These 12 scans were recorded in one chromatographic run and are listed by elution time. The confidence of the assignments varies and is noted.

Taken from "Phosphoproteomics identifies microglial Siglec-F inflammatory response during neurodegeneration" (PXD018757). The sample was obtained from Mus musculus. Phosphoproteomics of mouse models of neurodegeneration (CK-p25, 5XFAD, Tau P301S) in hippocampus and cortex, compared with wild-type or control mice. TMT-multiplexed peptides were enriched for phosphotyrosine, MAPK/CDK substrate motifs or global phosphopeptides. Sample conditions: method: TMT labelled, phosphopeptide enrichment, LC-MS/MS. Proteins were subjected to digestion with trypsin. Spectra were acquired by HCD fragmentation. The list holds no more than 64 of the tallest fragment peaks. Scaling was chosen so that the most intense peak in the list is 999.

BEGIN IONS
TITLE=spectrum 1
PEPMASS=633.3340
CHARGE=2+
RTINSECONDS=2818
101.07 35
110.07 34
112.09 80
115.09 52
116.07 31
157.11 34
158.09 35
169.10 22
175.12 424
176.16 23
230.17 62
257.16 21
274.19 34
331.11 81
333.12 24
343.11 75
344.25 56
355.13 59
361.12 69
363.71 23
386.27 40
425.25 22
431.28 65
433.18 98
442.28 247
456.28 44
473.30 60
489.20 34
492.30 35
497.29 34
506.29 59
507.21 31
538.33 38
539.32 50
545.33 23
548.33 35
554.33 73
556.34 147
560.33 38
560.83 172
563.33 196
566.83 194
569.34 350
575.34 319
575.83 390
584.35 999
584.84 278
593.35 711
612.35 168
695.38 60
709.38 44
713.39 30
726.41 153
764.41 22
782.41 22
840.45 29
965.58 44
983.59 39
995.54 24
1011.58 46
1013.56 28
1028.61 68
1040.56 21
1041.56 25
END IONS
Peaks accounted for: y1 = 175.12, y2 = 274.19, y4 = 442.28, b2 = 473.30, y1-H2O = 157.11, y1-NH3 = 158.09, y2-NH3 = 257.16, y4-NH3 = 425.25, y7-H3PO4 = 695.38, b2-NH3 = 456.28, b5-H3PO4 = 726.41, b5-H3PO4^2+ = 363.71, b8-H3PO4^2+ = 497.29, parent-H3PO4^2+ = 584.35, immonium R-NH3 = 112.09, intact tag = 230.17
Possible identities:
- [+229.1629]-SRPSS[+79.9663]PAVR [85%]
- [+229.1629]-SRPS[+79.9663]SPAVR [10%]
Molecular formula: C47[13C]4H90N16[15N]O18P
Calculated mass: 1264.6492 Da
Precursor mass error: +3.4 ppm
Order not shown by the fragments: S1-R2, P3-S5, P6-A7

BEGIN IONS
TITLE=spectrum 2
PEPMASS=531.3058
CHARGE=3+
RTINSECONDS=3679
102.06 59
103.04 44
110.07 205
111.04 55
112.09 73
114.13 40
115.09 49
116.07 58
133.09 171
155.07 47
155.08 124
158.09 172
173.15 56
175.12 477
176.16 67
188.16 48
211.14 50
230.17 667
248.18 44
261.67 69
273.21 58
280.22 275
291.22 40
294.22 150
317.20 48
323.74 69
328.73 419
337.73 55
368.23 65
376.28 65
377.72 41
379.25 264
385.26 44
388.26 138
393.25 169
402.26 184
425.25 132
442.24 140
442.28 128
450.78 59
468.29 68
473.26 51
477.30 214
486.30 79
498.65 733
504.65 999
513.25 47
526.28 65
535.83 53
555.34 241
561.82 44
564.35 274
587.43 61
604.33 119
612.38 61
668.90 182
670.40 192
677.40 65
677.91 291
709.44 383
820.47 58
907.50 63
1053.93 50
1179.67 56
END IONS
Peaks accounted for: y1 = 175.12, y3 = 385.26, y4 = 442.28, y6 = 612.38, y7 = 709.44, b1 = 587.43, b1^2+ = 294.22, b2^2+ = 377.72, b3^2+ = 442.24, b5^2+ = 526.28, b7^2+ = 604.33, y1-NH3 = 158.09, y3-NH3 = 368.23, y4-NH3 = 425.25, y8-H2O = 820.47, y9-H3PO4 = 907.50, b2-H3PO4^2+ = 328.73, b3-H3PO4^2+ = 393.25, b5-H3PO4^2+ = 477.30, b7-H3PO4^2+ = 555.34, parent-H3PO4^3+ = 498.65, GP internal = 155.08, PL internal = 211.14, immonium E = 102.06, immonium R-NH3 = 112.09, intact tag = 230.17
Possible identities:
- [+229.1629]-K[+229.1629]S[+79.9663]EPAVGPLR [99%]
Molecular formula: C62[13C]8H121N16[15N]2O21P
Calculated mass: 1590.8900 Da
Precursor mass error: +3.5 ppm
Order not shown by the fragments: P8-L9

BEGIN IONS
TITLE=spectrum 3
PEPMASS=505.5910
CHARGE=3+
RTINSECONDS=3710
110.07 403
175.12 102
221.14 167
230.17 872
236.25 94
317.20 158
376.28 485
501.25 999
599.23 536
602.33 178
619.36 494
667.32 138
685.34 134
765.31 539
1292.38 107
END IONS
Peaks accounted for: y1 = 376.28, y3 = 619.36, b1 = 317.20, b3 = 599.23, y3-NH3 = 602.33, b3-H3PO4 = 501.25, b5-H3PO4 = 685.34, b5-H2O = 765.31, intact tag = 230.17
Possible identities:
- [+229.1629]-SS[+79.9663]DPSLNEK[+229.1629] [95%]
Molecular formula: C55[13C]8H106N13[15N]2O25P
Calculated mass: 1513.7431 Da
Precursor mass error: +5.3 ppm
Order not shown by the fragments: S2-D3, P4-L6, N7-E8

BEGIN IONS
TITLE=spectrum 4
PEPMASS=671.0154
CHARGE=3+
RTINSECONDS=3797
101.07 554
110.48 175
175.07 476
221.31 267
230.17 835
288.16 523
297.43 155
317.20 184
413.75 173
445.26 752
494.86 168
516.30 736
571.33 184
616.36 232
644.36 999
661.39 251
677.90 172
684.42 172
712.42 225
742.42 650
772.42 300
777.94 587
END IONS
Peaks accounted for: b1 = 317.20, b2 = 445.26, b3 = 516.30, b4 = 644.36, b5 = 772.42, b8^2+ = 677.90, b9^2+ = 742.42, b10^2+ = 777.94, y2-H3PO4 = 175.07, y3-H3PO4 = 288.16, y9-H3PO4^2+ = 571.33, a4 = 616.36, PQK[+229.1629]E internal = 712.42, immonium Q = 101.07, intact tag = 230.17
Possible identities:
- [+229.1629]-SQAQQPQK[+229.1629]EAALS[+79.9663]S [55%]
- [+229.1629]-SQAQQPQK[+229.1629]EAALSS[+79.9663] [40%]

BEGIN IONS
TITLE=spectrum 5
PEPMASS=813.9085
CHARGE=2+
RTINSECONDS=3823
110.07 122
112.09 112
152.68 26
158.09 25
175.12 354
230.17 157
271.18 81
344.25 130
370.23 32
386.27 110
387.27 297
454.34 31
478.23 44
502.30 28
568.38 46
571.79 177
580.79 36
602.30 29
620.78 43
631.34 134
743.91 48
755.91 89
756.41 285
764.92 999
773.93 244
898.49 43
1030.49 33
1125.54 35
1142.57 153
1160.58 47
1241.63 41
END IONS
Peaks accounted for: y1 = 175.12, y3 = 387.27, y4 = 502.30, y5 = 631.34, b1 = 386.27, b8^2+ = 620.78, y1-NH3 = 158.09, y2-NH3 = 271.18, y9-H3PO4 = 1030.49, b3-H3PO4 = 568.38, b6-H3PO4 = 898.49, b8-H3PO4 = 1142.57, b8-H3PO4^2+ = 571.79, b9-H3PO4 = 1241.63, parent-H3PO4^2+ = 764.92, immonium R-NH3 = 112.09, intact tag = 230.17
Possible identities:
- [+229.1629]-RLS[+79.9663]QSDEDVIR [70%]
- [+229.1629]-RLSQS[+79.9663]DEDVIR [25%]

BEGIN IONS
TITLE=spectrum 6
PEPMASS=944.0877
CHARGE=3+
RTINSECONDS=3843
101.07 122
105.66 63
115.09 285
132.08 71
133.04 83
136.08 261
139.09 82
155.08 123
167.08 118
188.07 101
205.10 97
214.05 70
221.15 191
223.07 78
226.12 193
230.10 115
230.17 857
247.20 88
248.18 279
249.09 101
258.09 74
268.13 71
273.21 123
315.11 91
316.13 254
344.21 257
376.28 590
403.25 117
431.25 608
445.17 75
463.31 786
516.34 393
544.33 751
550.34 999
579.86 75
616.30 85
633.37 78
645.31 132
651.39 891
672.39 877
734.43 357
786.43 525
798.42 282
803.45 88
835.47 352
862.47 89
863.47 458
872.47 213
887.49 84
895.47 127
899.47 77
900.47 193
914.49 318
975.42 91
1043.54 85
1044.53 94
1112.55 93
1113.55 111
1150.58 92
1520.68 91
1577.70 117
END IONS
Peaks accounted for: y1 = 376.28, y2 = 463.31, y3 = 550.34, y4 = 651.39, y5 = 798.42, y6 = 899.47, b1 = 344.21, b2 = 431.25, b3 = 544.33, b4 = 672.39, b5 = 786.43, b6 = 914.49, b7 = 1043.54, y4-H2O = 633.37, y5-CH4SO = 734.43, y6-CH4SO = 835.47, b8-H3PO4 = 1112.55, a2 = 403.25, a3 = 516.34, GP internal = 155.08, PC[+57.0215]-CO internal = 230.10, TM[+15.9949] internal = 249.09, PC[+57.0215] internal = 258.09, GPC[+57.0215] internal = 315.11, immonium Q = 101.07, immonium C(cam) = 133.04, immonium Y = 136.08, intact tag = 230.17, b7 13C = 1044.53, b8-H3PO4 13C = 1113.55
Possible identities:
- [+229.1629]-NSIQNQES[+79.9663]YEDGPC[+57.0215]TM[+15.9949]TSSK[+229.1629] [80%]
- [+229.1629]-NSIQNQESY[+79.9663]EDGPC[+57.0215]TM[+15.9949]TSSK[+229.1629] [15%]

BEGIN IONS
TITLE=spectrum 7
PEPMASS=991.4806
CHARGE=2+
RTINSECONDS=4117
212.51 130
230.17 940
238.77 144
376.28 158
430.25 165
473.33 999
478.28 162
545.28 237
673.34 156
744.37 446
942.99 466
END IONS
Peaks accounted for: y1 = 376.28, y2 = 473.33, b2 = 430.25, b3 = 545.28, b5 = 673.34, b6 = 744.37, intact tag = 230.17
Possible identities:
- [+229.1629]-AEDGAAPSPSSET[+79.9663]PK[+229.1629] [40%]
- [+229.1629]-AEDGAAPS[+79.9663]PSSETPK[+229.1629] [30%]
- [+229.1629]-AEDGAAPSPSS[+79.9663]ETPK[+229.1629] [10%]
- [+229.1629]-AEDGAAPSPS[+79.9663]SETPK[+229.1629] [10%]

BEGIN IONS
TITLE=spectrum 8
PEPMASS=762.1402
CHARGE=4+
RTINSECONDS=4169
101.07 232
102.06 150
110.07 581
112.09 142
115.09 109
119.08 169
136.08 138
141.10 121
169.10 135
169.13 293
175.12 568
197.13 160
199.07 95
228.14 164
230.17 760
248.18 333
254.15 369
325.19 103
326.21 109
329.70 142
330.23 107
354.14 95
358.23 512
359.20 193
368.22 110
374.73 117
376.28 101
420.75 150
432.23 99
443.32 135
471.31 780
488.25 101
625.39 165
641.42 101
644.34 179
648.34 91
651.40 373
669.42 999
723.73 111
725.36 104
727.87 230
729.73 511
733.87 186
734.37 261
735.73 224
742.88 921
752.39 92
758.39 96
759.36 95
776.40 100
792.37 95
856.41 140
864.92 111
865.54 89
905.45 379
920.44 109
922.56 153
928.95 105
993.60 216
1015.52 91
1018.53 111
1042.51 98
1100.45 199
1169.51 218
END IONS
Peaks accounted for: y1 = 175.12, y5 = 648.34, b1 = 358.23, b2 = 471.31, b4 = 669.42, b6 = 865.54, b7 = 922.56, b8 = 993.60, y6-H2O = 759.36, y13-H3PO4^2+ = 742.88, b4-H2O = 651.40, a1 = 330.23, a2 = 443.32, a4 = 641.42, VGA internal = 228.14, PVG internal = 254.15, PVGA internal = 325.19, immonium Q = 101.07, immonium E = 102.06, immonium H = 110.07, immonium R-NH3 = 112.09, intact tag = 230.17
Possible identities:
- [+229.1629]-QLPTPVGAVQQDPALS[+79.9663]SNREAHQHR [45%]
- [+229.1629]-QLPTPVGAVQQDPALSS[+79.9663]NREAHQHR [45%]

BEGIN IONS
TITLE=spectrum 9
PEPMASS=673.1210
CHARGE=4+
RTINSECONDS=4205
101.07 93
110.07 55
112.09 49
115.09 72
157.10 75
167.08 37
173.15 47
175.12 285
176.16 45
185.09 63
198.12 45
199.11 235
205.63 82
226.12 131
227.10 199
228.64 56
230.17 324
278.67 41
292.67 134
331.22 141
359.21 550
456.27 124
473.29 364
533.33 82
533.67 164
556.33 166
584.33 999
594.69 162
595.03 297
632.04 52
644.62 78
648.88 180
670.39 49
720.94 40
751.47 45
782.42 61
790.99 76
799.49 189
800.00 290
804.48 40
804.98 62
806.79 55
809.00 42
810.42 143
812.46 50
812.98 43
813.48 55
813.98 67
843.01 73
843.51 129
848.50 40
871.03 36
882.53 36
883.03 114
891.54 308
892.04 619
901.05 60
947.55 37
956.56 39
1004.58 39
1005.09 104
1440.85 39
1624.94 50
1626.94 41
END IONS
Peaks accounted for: y1 = 175.12, b1 = 359.21, b2 = 456.27, b3 = 584.33, b5 = 810.42, y10-H3PO4^2+ = 799.49, y11-H3PO4^2+ = 843.01, y12-H3PO4^2+ = 891.54, y14-H3PO4^2+ = 1004.58, a1 = 331.22, a3 = 556.33, a5 = 782.42, immonium Q = 101.07, immonium R-NH3 = 112.09, intact tag = 230.17, y10-H3PO4^2+ 13C = 800.00, y11-H3PO4^2+ 13C = 843.51, y12-H3PO4^2+ 13C = 892.04
Possible identities:
- [+229.1629]-EPQPEPSPSQK[+229.1629]VS[+79.9663]LK[+229.1629]DR [55%]
- [+229.1629]-EPQPEPSPS[+79.9663]QK[+229.1629]VSLK[+229.1629]DR [30%]
- [+229.1629]-EPQPEPS[+79.9663]PSQK[+229.1629]VSLK[+229.1629]DR [5%]

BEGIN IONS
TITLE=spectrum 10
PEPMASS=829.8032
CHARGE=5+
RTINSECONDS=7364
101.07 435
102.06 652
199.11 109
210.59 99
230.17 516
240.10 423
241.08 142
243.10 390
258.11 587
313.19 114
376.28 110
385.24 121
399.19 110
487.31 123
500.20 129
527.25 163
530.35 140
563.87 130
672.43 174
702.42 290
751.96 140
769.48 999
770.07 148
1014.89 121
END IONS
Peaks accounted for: y1 = 376.28, y4 = 672.43, y5 = 769.48, y5^2+ = 385.24, y6^2+ = 563.87, y8^2+ = 702.42, y9^2+ = 751.96, b2 = 243.10, b4 = 500.20, y2-NH3 = 487.31, EQ-H2O internal = 240.10, EQ internal = 258.11, QLA internal = 313.19, immonium Q = 101.07, immonium E = 102.06, intact tag = 230.17
Possible identities:
- [+42.0106]-AEQEPT[+79.9663]AEQLAQIAAENEEDEHSVNYK[+229.1629]PPAQK[+229.1629] [60%]
- [+42.0106]-AEQEPTAEQLAQIAAENEEDEHS[+79.9663]VNYK[+229.1629]PPAQK[+229.1629] [30%]

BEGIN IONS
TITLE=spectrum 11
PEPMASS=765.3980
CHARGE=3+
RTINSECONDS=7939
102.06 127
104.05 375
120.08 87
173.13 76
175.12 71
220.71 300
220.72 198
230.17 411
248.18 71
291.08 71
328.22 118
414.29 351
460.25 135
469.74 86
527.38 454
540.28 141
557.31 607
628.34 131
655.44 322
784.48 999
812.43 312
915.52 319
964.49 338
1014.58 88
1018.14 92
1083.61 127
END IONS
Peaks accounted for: y1 = 175.12, y4 = 460.25, y5 = 557.31, y6 = 628.34, y8 = 812.43, b2 = 414.29, b3 = 527.38, b4 = 655.44, b5 = 784.48, b6 = 915.52, b7 = 1014.58, y5-NH3 = 540.28, b8-H2O = 1083.61, immonium E = 102.06, immonium M = 104.05, intact tag = 230.17
Possible identities:
- [+229.1629]-LAIQEMVSLTS[+79.9663]PSAPPTSR [65%]
- [+229.1629]-LAIQEMVS[+79.9663]LTSPSAPPTSR [20%]
- [+229.1629]-LAIQEMVSLT[+79.9663]SPSAPPTSR [10%]

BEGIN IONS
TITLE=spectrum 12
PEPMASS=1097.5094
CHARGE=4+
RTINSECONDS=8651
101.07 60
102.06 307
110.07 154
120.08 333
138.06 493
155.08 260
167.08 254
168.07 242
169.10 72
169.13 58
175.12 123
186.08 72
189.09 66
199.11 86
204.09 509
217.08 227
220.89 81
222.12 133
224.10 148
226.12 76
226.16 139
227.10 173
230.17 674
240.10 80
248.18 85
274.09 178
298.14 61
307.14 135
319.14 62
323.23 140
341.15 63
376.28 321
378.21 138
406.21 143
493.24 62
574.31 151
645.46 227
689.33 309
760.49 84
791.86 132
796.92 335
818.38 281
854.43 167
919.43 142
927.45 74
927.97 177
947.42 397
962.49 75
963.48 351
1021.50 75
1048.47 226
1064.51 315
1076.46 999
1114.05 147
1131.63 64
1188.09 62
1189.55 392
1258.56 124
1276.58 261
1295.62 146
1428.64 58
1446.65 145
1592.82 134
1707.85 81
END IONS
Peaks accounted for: y1 = 376.28, y3 = 645.46, y3^2+ = 323.23, y4 = 760.49, y7 = 1131.63, y11 = 1592.82, y11^2+ = 796.92, y12 = 1707.85, y12^2+ = 854.43, y13^2+ = 927.97, y14^2+ = 963.48, y16^2+ = 1064.51, y17^2+ = 1114.05, y20^2+ = 1295.62, b3 = 574.31, b4 = 689.33, b5 = 818.38, b6 = 947.42, b7 = 1076.46, b8 = 1189.55, b9 = 1276.58, b9-H2O = 1258.56, b11-H3PO4 = 1446.65, a6 = 919.43, a7 = 1048.47, PG internal = 155.08, ST internal = 189.09, SE internal = 217.08, immonium Q = 101.07, immonium E = 102.06, immonium F = 120.08, intact tag = 230.17
Possible identities:
- [+229.1629]-SQEDEEEISTS[+79.9663]PGVSEFVSDAFDTC[+57.0215]SLNQEDLRK[+229.1629] [90%]
- [+229.1629]-SQEDEEEIST[+79.9663]SPGVSEFVSDAFDTC[+57.0215]SLNQEDLRK[+229.1629] [5%]
Molecular formula: C175[13C]8H287N44[15N]2O74PS
Calculated mass: 4385.9776 Da
Precursor mass error: +7.0 ppm
Order not shown by the fragments: S1-E3, T10-V14, S15-F17, S19-D20, T24-L27, N28-E30, L32-R33